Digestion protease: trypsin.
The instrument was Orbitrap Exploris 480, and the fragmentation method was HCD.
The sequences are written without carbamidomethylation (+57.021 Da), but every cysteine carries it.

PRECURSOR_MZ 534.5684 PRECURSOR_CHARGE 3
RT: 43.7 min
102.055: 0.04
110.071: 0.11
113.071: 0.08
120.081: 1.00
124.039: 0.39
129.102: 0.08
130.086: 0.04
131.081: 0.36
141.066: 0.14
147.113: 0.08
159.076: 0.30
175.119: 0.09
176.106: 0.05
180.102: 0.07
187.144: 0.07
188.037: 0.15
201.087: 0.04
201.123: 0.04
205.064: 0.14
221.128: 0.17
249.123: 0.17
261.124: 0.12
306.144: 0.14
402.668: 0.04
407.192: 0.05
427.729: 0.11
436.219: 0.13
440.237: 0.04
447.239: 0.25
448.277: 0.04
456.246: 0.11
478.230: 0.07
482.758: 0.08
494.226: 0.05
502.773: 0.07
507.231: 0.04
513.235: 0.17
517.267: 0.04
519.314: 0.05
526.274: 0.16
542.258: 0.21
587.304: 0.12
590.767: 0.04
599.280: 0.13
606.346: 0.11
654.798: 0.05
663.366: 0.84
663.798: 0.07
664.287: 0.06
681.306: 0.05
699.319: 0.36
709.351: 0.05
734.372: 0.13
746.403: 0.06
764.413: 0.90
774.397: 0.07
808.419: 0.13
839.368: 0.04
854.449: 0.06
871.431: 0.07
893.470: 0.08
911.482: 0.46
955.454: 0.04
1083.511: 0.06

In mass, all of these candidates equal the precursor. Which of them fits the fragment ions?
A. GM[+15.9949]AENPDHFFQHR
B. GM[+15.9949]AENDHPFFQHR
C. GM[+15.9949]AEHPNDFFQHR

Candidate A, GM[+15.9949]AENPDHFFQHR.

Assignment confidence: almost certain, 99%
Assignments: 120.081 [imm(F)] | 699.319 [y11 2+] | 542.258 [y8 2+] | 513.235 [precursor-CH4SO 3+] | 205.064 [b2] | 141.066 [b2-CH4SO] | 599.280 [y9 2+] | 734.372 [y5] | 436.219 [y6 2+] | 587.304 [y4] | 110.071 [imm(H)] | 175.119 [y1] | 871.431 [y6] | 663.798 [y10 2+] | 1083.511 [y8] | 654.798 [y10-H2O 2+] | 590.767 [y9-NH3 2+] | 440.237 [y3] | 102.055 [imm(E)]
Probable second peptide in the scan: SAFTGSASTIK [z=2] - 147.113 [y1] | 159.076 [b2] | 306.144 [b3] | 407.192 [b4] | 448.277 [y4] | 519.314 [y5] | 606.346 [y6] | 663.366 [y7] | 764.413 [y8] | 911.482 [y9]